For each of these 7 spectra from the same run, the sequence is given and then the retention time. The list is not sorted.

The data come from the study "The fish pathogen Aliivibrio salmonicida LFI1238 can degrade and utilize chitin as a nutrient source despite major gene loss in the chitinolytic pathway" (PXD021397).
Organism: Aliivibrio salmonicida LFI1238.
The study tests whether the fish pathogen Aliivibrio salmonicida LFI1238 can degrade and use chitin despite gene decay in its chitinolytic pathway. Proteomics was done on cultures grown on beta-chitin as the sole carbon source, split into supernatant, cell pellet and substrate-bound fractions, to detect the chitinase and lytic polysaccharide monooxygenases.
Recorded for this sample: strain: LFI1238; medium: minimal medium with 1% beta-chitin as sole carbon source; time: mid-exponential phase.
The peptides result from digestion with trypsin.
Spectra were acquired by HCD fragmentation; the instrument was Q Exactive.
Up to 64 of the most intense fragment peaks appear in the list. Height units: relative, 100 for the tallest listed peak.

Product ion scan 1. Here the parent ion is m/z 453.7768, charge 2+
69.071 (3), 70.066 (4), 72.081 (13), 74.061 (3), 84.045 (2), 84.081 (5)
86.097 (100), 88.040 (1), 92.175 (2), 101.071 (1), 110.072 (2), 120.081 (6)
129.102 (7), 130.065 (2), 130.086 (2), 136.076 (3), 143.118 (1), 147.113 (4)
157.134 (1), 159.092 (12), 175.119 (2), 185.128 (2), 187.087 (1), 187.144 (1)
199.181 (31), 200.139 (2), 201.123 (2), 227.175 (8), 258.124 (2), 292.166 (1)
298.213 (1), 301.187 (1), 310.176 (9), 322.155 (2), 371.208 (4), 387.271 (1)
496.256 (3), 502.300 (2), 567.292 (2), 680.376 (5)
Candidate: IILAWYK
How sure: almost certain, 99%
Interpreted peaks: 147.113: y1 | 310.176: y2 | 496.256: y3 | 567.292: y4 | 680.376: y5 | 227.175: b2 | 129.102: y1-H2O | 130.086: y1-NH3 | 292.166: y2-H2O | 199.181: a2 | 157.134: internal-LA-CO | 185.128: internal-LA | 258.124: internal-AW | 298.213: internal-ILA | 371.208: internal-LAW | 84.081: imm(K-NH3) | 86.097: imm(L/I) | 136.076: imm(Y) | 159.092: imm(W)
Elution time: 36.4 minutes

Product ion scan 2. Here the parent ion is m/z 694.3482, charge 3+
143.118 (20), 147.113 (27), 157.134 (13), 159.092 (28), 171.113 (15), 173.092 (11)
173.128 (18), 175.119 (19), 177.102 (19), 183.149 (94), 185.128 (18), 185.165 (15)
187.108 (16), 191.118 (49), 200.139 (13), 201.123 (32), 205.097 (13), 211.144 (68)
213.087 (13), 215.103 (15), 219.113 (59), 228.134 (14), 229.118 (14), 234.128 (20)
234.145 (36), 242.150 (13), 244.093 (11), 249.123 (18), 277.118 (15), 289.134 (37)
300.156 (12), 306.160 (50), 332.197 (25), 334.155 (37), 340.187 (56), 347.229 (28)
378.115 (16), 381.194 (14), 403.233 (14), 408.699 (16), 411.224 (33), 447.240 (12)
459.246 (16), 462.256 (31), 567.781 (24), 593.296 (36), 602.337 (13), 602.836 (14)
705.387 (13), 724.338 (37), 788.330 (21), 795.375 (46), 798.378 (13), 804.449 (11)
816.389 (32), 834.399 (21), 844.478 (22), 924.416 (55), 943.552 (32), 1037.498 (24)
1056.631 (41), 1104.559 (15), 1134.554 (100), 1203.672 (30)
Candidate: FALATENSLPLEAMMDLSK
How sure: almost certain, 99%
Interpreted peaks: 147.113: y1 | 234.145: y2 | 347.229: y3 | 462.256: y4 | 593.296: y5 | 724.338: y6 | 795.375: y7 | 924.416: y8 | 1037.498: y9 | 1134.554: y10 | 567.781: y10++ | 219.113: b2 | 332.197: b3 | 403.233: b4 | 834.399: b8 | 816.389: b8-H2O | 191.118: a2 | 340.187: internal-PLE | 378.115: internal-MMD | 411.224: internal-PLEA
Elution time: 61.5 minutes

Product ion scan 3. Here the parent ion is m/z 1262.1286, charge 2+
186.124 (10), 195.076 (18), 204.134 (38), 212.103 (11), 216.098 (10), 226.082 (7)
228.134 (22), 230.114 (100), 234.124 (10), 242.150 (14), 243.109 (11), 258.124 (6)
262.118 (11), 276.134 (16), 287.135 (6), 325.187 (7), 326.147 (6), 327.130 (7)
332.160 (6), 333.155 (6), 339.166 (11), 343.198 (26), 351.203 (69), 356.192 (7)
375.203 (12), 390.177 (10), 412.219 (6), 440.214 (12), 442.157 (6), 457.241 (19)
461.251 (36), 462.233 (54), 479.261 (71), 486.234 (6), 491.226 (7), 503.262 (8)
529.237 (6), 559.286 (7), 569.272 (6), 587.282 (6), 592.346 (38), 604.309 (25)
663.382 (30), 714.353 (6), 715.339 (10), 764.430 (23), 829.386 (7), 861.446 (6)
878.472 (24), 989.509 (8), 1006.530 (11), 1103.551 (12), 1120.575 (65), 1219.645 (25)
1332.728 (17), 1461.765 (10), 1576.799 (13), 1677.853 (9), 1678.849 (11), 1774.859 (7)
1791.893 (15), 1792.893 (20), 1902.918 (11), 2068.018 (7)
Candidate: TQLNFQNTDELVNQNTAIQFGK
How sure: almost certain, 99%
Interpreted peaks: 204.134: y2 | 351.203: y3 | 479.261: y4 | 592.346: y5 | 663.382: y6 | 764.430: y7 | 878.472: y8 | 1006.530: y9 | 1120.575: y10 | 1219.645: y11 | 1332.728: y12 | 1461.765: y13 | 1576.799: y14 | 1677.853: y15 | 1791.893: y16 | 230.114: b2 | 343.198: b3 | 457.241: b4 | 604.309: b5 | 186.124: y2-H2O | 461.251: y4-H2O | 462.233: y4-NH3 | 861.446: y8-NH3 | 989.509: y9-NH3 | 1103.551: y10-NH3 | 1774.859: y16-NH3 | 1902.918: y17-NH3 | 212.103: b2-H2O | 325.187: b3-H2O | 440.214: b4-NH3 | 587.282: b5-NH3 | 714.353: b6-H2O | 715.339: b6-NH3 | 829.386: b7-NH3 | 216.098: internal-NT | 228.134: internal-LN | 234.124: internal-NF-CO | 242.150: internal-QL | 243.109: internal-QN | 262.118: internal-NF | 276.134: internal-FQ | 287.135: internal-NTA | 333.155: internal-QFG | 356.192: internal-QLN | 375.203: internal-LNF | 390.177: internal-NFQ | 491.226: internal-FQNT | 503.262: internal-QLNF | 1678.849: y15 M+1 | 1792.893: y16 M+1
Elution time: 43.7 minutes

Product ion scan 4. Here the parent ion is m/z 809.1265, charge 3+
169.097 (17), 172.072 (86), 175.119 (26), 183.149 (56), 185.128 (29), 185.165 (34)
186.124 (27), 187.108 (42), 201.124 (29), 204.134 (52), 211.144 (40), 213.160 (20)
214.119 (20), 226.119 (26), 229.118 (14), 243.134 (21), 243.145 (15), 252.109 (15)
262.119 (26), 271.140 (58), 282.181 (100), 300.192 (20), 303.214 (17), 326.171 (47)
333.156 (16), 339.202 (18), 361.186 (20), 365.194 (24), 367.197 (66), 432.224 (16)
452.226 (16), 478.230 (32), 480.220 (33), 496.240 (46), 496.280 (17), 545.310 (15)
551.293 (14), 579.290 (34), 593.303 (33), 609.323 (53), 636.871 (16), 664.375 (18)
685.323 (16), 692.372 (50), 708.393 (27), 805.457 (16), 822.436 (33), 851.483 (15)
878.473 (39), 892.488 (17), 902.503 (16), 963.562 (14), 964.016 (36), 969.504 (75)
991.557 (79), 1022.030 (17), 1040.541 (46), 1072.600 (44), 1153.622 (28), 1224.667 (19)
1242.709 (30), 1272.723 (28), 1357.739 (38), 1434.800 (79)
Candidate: VSIVDINHIPIALAFNVIEYGK
How sure: highly likely, 90%
Interpreted peaks: 204.134: y2 | 367.197: y3 | 496.240: y4 | 609.323: y5 | 708.393: y6 | 822.436: y7 | 969.504: y8 | 1040.541: y9 | 1153.622: y10 | 1224.667: y11 | 1434.800: y13 | 187.108: b2 | 300.192: b3 | 878.473: b8 | 991.557: b9 | 496.280: b9++ | 1272.723: b12 | 636.871: b12++ | 186.124: y2-H2O | 478.230: y4-H2O | 169.097: b2-H2O | 282.181: b3-H2O | 963.562: a9 | 183.149: internal-IP-CO | 185.128: internal-IA | 185.165: internal-IV-CO | 201.124: internal-SI | 211.144: internal-IP | 213.160: internal-IV | 214.119: internal-NV | 229.118: internal-DI | 243.134: internal-IE | 252.109: internal-NH | 262.119: internal-FN | 333.156: internal-AFN | 361.186: internal-FNV | 365.194: internal-INH | 432.224: internal-AFNV | 480.220: internal-DINH
Likely co-fragmented peptide: GNVLDPIDMIDGIGLEELVEKR [z=3] - 172.072: b2 | 175.119: y1 | 271.140: b3 | 303.214: y2 | 1072.600: y9 | 1242.709: y11 | 1357.739: y12
Elution time: 66.0 minutes

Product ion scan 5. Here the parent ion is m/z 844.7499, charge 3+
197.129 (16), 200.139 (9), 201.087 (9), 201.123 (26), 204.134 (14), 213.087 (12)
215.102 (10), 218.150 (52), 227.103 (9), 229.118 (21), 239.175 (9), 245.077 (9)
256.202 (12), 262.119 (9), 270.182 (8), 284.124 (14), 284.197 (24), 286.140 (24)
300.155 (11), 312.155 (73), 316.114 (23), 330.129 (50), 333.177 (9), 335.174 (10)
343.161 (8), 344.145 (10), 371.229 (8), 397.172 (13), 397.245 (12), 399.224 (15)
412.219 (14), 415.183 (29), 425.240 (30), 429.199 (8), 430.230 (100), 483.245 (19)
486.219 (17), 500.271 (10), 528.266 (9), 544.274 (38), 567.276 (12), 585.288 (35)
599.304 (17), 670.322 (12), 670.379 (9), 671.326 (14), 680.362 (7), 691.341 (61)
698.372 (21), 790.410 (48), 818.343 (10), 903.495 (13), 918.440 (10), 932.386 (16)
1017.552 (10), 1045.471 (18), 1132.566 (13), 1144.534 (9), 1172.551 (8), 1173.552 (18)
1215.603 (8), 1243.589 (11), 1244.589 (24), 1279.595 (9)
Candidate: VAEDLGIPVDLMM(ox)DNLVFNPDAK
How sure: highly likely, 90%
Alternatives: VAEDLGIPVDLM(ox)MDNLVFNPDAK (less likely, 5%)
The fragments leave the site open.
Interpreted peaks (top candidate): 218.150: y2 | 333.177: y3 | 430.230: y4 | 544.274: y5 | 691.341: y6 | 790.410: y7 | 903.495: y8 | 1132.566: y10 | 1279.595: y11 | 300.155: b3 | 415.183: b4 | 528.266: b5 | 585.288: b6 | 698.372: b7 | 200.139: y2-H2O | 201.123: y2-NH3 | 412.219: y4-H2O | 500.271: y9-H2O++ | 1215.603: y11-CH4SO | 397.172: b4-H2O | 567.276: b6-H2O | 680.362: b7-H2O | 670.379: a7 | 197.129: internal-PV | 201.087: internal-AE | 213.087: internal-PD | 215.102: internal-VD | 229.118: internal-DL | 245.077: internal-ED | 262.119: internal-FN | 284.124: internal-PDA | 284.197: internal-LGI | 286.140: internal-DLG | 312.155: internal-PVD | 316.114: internal-AED | 343.161: internal-DNL | 399.224: internal-DLGI | 425.240: internal-IPVD | 429.199: internal-AEDL
Elution time: 64.2 minutes

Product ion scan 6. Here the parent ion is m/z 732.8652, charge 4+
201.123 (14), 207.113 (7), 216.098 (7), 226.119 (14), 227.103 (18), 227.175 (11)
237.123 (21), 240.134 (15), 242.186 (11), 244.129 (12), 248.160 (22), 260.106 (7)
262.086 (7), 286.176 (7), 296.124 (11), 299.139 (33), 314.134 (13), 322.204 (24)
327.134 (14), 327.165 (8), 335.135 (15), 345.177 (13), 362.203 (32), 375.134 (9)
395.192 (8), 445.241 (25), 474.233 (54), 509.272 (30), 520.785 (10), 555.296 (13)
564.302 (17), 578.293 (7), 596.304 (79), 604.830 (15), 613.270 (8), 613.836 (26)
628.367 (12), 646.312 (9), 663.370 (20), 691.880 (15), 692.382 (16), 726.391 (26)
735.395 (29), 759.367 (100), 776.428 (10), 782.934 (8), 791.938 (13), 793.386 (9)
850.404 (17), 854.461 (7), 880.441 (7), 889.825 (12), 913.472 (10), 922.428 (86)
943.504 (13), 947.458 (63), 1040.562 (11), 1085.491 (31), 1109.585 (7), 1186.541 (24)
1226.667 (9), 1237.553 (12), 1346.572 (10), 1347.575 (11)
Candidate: LKKEEPESVSVVGSLC(cam)TYYYSFNTK
How sure: almost certain, 99%
Interpreted peaks: 248.160: y2 | 362.203: y3 | 509.272: y4 | 596.304: y5 | 759.367: y6 | 922.428: y7 | 1085.491: y8 | 1186.541: y9 | 1346.572: y10 | 242.186: b2 | 628.367: b5 | 854.461: b7 | 1040.562: b9 | 520.785: b9++ | 564.302: b10++ | 1226.667: b11 | 613.836: b11++ | 663.370: b12++ | 691.880: b13++ | 735.395: b14++ | 791.938: b15++ | 345.177: y3-NH3 | 578.293: y5-H2O | 1109.585: b10-H2O | 555.296: b10-H2O++ | 604.830: b11-H2O++ | 726.391: b14-H2O++ | 782.934: b15-H2O++ | 913.472: b17-H2O++ | 201.123: internal-SL | 216.098: internal-NT | 226.119: internal-VGS-H2O | 227.103: internal-EP | 244.129: internal-VGS | 262.086: internal-C(cam)T | 286.176: internal-VSV | 296.124: internal-PES-H2O | 299.139: internal-YY-CO | 314.134: internal-PES | 327.134: internal-YY | 692.382: b13++ M+1 | 1347.575: y10 M+1
Likely co-fragmented peptide: NGYLQC(cam)GVSTGLPGFSNPNSK [z=3] - 335.135: b3 | 445.241: y4 | 646.312: y6 | 793.386: y7 | 850.404: y8 | 947.458: y9
Elution time: 38.2 minutes

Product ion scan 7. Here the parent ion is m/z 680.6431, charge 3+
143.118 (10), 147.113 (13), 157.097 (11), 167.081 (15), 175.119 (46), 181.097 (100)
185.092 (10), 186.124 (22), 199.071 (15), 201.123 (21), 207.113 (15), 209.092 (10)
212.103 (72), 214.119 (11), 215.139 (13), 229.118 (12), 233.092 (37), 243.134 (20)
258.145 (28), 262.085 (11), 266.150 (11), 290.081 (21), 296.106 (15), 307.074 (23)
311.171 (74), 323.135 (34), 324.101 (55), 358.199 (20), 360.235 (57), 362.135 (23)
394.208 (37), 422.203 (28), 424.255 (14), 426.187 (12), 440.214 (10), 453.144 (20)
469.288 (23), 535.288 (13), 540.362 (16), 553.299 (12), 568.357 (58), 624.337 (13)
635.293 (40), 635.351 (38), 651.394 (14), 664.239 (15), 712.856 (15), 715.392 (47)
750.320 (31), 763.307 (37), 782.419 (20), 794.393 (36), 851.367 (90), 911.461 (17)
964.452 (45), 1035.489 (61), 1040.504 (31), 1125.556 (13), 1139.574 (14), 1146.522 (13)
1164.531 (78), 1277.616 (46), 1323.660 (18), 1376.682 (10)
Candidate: YC(cam)EPNVIEAITDC(cam)DGKR
How sure: almost certain, 99%
Interpreted peaks: 175.119: y1 | 360.235: y3 | 635.293: y5 | 750.320: y6 | 851.367: y7 | 426.187: y7++ | 964.452: y8 | 1035.489: y9 | 1164.531: y10 | 1277.616: y11 | 1376.682: y12 | 794.393: y14++ | 324.101: b2 | 453.144: b3 | 664.239: b5 | 763.307: b6 | 1146.522: y10-H2O | 296.106: a2 | 311.171: internal-PNV | 424.255: internal-PNVI | 440.214: internal-EPNV | 553.299: internal-PNVIE | 624.337: internal-PNVIEA
Likely co-fragmented peptide: RGIAAVM(ox)PSVEEFPYTVR [z=3] - 469.288: b5 | 568.357: b6 | 635.351: y5 | 715.392: b7 | 782.419: y6 | 911.461: y7 | 1040.504: y8 | 1139.574: y9 | 1323.660: y11
Elution time: 34.1 minutes